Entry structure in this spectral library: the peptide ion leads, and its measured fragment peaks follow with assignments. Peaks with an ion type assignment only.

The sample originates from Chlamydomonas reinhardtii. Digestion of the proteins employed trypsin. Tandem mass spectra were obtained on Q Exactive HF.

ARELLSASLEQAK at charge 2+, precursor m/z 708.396
[129.103,5] [y1-H2O]
[147.113,4] [y1]
[218.150,7] [y2]
[329.180,7] [y3-NH3]
[699.888,8] [parent-NH3²⁺]
[741.426,9] [b7]
[810.448,9] [b8-H2O]
[828.458,34] [b8]
[833.436,12] [y8]
[913.549,14] [a9]
[941.548,40] [b9]
[1070.584,100] [b10]
[1170.645,24] [y11-H2O]
[1198.636,40] [b11]
Est. probability: 99%